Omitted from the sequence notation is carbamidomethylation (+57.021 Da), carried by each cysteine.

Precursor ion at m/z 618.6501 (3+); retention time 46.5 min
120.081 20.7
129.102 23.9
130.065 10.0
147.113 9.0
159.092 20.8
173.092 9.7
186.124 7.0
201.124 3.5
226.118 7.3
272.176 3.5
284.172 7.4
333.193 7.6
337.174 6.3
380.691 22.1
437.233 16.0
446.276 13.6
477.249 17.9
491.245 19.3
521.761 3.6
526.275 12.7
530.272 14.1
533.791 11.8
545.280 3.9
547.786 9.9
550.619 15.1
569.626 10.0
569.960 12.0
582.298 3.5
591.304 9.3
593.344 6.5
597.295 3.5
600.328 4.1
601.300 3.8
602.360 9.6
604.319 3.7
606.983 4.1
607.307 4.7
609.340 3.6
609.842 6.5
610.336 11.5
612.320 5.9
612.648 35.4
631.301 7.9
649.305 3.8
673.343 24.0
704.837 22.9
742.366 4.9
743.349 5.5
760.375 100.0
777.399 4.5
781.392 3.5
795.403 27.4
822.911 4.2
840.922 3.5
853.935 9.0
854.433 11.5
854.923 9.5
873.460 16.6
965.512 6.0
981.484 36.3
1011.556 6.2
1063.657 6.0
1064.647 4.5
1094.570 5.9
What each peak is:
immonium F 120.081
y1-18 129.102
y1 147.113
immonium W 159.092
GK internal 186.124
LS internal 201.124
y2 284.172
b3 333.193
y5^2 337.174
y6^2 380.691
y7^2 437.233
b4 446.276
b8^2 491.245
y8-17^2 521.761
y4 526.275
y8^2 530.272
b9^2 547.786
y13^3 550.619
y14^3 569.626
y14^3 M+1 569.960
b10-18^2 582.298
b10^2 591.304
b5 593.344
parent-18^3 612.648
y10^2 631.301
y5 673.343
y11^2 704.837
y6-18 742.366
y6-17 743.349
y6 760.375
b7-18 777.399
b7 795.403
y14^2 853.935
y14^2 M+1 854.433
y7 873.460
b8 981.484
b9 1094.570
Top candidate: FGKIFSDWLSFNQHK (confidence 99%)
Formula: C89H124N22O22; Intensity explained: 77%; Neutral mass: 1852.928 Da; Residues the ladder does not order: S6-D7, N12-Q13

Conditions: Sample conditions: run type: standard. The spectra were recorded with HCD fragmentation. Source: synthetic peptides.